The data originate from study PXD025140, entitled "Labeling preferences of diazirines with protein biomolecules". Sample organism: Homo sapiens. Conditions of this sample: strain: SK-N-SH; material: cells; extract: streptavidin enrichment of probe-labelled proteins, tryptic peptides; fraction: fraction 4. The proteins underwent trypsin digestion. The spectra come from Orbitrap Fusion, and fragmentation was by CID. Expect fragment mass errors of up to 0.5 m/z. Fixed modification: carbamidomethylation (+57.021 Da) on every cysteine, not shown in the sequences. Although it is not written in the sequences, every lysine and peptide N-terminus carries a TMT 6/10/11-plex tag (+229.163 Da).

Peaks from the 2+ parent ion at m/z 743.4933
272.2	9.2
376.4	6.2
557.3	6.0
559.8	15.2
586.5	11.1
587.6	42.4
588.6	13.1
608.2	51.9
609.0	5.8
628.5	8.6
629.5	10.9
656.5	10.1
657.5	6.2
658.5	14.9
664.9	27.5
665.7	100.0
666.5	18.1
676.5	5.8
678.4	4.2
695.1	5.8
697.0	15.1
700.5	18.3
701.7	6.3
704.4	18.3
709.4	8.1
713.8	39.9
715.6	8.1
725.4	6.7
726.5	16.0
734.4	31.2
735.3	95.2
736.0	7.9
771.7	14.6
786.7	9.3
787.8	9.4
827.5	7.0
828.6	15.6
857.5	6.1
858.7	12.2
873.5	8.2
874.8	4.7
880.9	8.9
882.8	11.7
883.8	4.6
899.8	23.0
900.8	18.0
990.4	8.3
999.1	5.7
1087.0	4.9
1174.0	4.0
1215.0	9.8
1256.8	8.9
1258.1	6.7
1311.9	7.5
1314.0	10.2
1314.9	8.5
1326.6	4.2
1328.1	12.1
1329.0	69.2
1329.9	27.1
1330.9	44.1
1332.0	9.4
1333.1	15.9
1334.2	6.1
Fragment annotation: 272.2 y2, 629.5 y3, 700.5 y4, 771.7 y5, 828.6 y6, 899.8 y7, 587.6 b1, 658.5 b2, 715.6 b3, 786.7 b4, 857.5 b5, 1215.0 b6, 608.2 b6²⁺, 1311.9 b7, 734.4 precursor-H2O²⁺, 588.6 b1 isotope, 701.7 y4 isotope
Putative peptide: KAGAAKPR
Chance of being right: 99%
Calculated mass: 1484.9760 Da; Precursor error: -2.6 ppm; Matched intensity: 28%